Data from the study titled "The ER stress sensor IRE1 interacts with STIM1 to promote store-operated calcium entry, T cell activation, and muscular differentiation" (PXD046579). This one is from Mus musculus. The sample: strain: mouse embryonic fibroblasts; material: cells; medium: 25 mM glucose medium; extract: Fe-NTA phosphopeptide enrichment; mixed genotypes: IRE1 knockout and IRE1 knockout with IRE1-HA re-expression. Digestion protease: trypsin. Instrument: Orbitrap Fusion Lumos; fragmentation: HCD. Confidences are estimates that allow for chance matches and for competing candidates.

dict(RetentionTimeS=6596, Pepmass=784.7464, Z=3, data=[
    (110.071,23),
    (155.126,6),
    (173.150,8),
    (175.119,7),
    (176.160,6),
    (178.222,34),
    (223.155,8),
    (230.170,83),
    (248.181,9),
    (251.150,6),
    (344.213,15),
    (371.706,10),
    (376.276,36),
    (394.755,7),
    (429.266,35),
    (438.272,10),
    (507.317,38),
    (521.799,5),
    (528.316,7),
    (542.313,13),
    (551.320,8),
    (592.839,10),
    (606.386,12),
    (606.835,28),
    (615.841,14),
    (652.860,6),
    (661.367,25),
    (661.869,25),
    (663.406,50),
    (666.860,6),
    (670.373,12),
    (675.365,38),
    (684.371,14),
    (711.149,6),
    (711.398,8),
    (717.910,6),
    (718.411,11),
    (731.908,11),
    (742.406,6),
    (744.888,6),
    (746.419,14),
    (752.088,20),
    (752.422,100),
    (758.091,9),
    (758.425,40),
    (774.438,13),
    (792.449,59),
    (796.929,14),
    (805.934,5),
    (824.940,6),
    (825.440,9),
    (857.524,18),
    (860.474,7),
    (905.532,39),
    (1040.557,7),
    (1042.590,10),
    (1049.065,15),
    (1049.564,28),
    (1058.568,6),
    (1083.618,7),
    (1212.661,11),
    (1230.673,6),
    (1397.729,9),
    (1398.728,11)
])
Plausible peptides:
* (tmt)-NSK(tmt)S(ph)PEEHLEGVMK(tmt) (high)
PTMs: a TMT 6/10/11-plex tag on the N-terminus, a TMT 6/10/11-plex tag on K3, phosphorylation on S4 and a TMT 6/10/11-plex tag on K14 | Calculated monoisotopic mass: 2351.2165 Da | Error: +0.4 ppm | Protein: Tyrosine-protein kinase BAZ1B (Baz1b, Q9Z277) | Protein positions: 358-371 | Species: Mus musculus | Neutral mass: 2351.217 Da
Marked peaks: 110.071 = imm(H), 223.155 = internal-HL-CO, 230.170 = tag ion, 251.150 = internal-HL, 344.213 = b1+, 376.276 = y1+, 394.755 = b3++, 429.266 = b4-H3PO4++, 507.317 = y2+, 521.799 = y7++, 542.313 = b6-H3PO4++, 606.386 = y3+, 606.835 = b7-H3PO4++, 663.406 = y4+, 675.365 = b8-H3PO4++, 731.908 = b9-H3PO4++, 752.088 = p-H3PO4+++, 774.438 = y5-H2O+, 792.449 = y5+, 824.940 = b11-H3PO4++, 825.440 = b11-H3PO4++ isotope, 857.524 = b4-H3PO4+, 905.532 = y6+, 1042.590 = y7+, 1083.618 = b6-H3PO4+, 1212.661 = b7-H3PO4+, 1397.729 = y10+, 1398.728 = y10+ isotope